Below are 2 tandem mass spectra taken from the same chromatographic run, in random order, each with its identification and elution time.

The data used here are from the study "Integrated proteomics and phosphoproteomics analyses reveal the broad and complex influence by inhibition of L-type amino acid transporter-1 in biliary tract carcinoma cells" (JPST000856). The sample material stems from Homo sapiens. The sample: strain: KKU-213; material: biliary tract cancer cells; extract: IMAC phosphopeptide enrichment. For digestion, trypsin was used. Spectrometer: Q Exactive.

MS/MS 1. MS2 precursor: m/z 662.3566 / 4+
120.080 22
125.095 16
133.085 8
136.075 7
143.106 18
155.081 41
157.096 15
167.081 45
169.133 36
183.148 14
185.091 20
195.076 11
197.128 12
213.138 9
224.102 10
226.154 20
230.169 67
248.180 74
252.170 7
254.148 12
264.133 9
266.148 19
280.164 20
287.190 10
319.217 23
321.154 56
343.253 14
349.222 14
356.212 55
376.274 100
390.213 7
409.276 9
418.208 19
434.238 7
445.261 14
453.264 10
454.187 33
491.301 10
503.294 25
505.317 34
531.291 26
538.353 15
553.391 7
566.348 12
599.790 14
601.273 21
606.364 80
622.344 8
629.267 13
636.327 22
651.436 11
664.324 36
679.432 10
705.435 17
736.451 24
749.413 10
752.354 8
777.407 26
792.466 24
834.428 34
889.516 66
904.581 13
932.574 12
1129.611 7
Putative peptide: [TMT6plex]-GS[Phospho]PLLGPVVPGPS[Phospho]PIPSVTEK[TMT6plex]
Confidence: almost certain, 99%
Peak annotations: 155.081 is int(GP); 157.096 is int(PS-CO); 167.081 is int(PS-H2O); 169.133 is int(PV-CO); 185.091 is int(PS); 197.128 is int(PV); 230.169 is intact tag; 254.148 is int(GPV); 287.190 is b1; 356.212 is b2-H3PO4; 376.274 is y1; 445.261 is y6^2; 453.264 is b3-H3PO4; 454.187 is b2; 505.317 is y2; 566.348 is b4-H3PO4; 606.364 is y3; 629.267 is int(PGPS[Phospho]PI); 636.327 is a4; 664.324 is b4; 679.432 is b5-H3PO4; 705.435 is y4; 736.451 is b6-H3PO4; 749.413 is a5; 777.407 is b5; 792.466 is y5; 834.428 is b6; 889.516 is y6; 932.574 is b8-H3PO4; 1129.611 is b9
Eluted at 86.8 min

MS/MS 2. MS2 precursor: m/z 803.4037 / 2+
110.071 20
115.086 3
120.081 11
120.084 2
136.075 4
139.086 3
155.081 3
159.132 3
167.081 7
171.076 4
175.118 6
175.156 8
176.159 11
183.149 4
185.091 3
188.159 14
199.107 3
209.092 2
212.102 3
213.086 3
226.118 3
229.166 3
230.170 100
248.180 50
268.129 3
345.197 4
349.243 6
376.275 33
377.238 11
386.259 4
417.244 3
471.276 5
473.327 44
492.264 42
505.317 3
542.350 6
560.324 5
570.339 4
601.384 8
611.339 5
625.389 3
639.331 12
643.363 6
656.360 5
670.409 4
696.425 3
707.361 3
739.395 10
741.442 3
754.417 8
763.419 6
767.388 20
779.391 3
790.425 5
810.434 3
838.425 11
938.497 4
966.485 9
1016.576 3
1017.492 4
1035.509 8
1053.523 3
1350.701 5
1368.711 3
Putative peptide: [TMT6plex]-FDFQAQS[Phospho]PK[TMT6plex]
Confidence: highly likely, 90%
Peak annotations: 120.081 is imm. F; 230.170 is intact tag; 349.243 is a1; 376.275 is y1; 377.238 is b1; 473.327 is y2; 492.264 is b2; 542.350 is y3-H3PO4; 611.339 is a3; 639.331 is b3; 670.409 is y4-H3PO4; 739.395 is a4; 741.442 is y5-H3PO4; 754.417 is precursor-H3PO4^2; 767.388 is b4; 810.434 is a5; 838.425 is b5; 938.497 is a6; 966.485 is b6; 1016.576 is y7-H3PO4; 1035.509 is b7-H3PO4
Eluted at 68.7 min